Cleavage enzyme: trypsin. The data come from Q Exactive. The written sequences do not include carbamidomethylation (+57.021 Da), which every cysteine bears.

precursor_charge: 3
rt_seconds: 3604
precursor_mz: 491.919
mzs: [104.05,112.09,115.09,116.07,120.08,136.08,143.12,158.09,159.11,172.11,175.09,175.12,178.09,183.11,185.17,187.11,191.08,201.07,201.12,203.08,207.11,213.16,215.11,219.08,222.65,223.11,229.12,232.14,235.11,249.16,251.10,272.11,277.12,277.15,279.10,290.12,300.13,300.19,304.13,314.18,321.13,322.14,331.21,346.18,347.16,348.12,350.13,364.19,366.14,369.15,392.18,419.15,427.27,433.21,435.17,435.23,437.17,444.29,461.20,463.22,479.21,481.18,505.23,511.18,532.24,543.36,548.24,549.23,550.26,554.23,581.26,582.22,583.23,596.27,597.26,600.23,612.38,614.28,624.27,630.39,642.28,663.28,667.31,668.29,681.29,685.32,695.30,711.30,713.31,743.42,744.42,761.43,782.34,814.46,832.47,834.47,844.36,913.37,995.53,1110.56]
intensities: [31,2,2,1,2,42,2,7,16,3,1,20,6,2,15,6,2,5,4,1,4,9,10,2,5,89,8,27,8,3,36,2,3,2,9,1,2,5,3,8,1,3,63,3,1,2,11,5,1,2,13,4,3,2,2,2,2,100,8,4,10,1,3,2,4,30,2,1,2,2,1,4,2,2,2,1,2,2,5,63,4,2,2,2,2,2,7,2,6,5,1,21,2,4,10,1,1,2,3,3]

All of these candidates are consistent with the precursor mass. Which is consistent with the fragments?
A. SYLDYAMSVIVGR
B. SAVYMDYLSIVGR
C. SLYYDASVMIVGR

Candidate A.

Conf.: 99%
Fragment matches:
- M immonium, 104.05
- R-NH3 immonium, 112.09
- Y immonium, 136.08
- y1-NH3, 158.09
- internal-SV-CO, 159.11
- internal-AM-CO, 175.09
- y1, 175.12
- internal-VI-CO, 185.17
- internal-SV, 187.11
- internal-MS-CO, 191.08
- internal-MS-H2O, 201.07
- internal-LD-CO, 201.12
- internal-AM, 203.08
- internal-YA-CO, 207.11
- internal-VI, 213.16
- y2-NH3, 215.11
- internal-MS, 219.08
- y4^2, 222.65
- a2, 223.11
- internal-LD, 229.12
- y2, 232.14
- internal-YA, 235.11
- internal-YL-CO, 249.16
- b2, 251.10
- internal-AMS-H2O, 272.11
- internal-YL, 277.15
- internal-DY, 279.10
- internal-AMS, 290.12
- internal-SVI, 300.19
- y3-NH3, 314.18
- y3, 331.21
- b3-H2O, 346.18
- internal-DYA, 350.13
- b3, 364.19
- internal-YLD, 392.18
- y4-NH3, 427.27
- y4, 444.29
- b4-H2O, 461.20
- internal-LDYA, 463.22
- b4, 479.21
- internal-DYAM, 481.18
- y5, 543.36
- y6-H2O, 612.38
- a5, 614.28
- b5-H2O, 624.27
- y6, 630.39
- b5, 642.28
- a6, 685.32
- b6-H2O, 695.30
- b6, 713.31
- y7-H2O, 743.42
- y7, 761.43
- y8-H2O, 814.46
- y8, 832.47
- b7, 844.36
- b8-H2O, 913.37
- y9, 995.53
- y10, 1110.56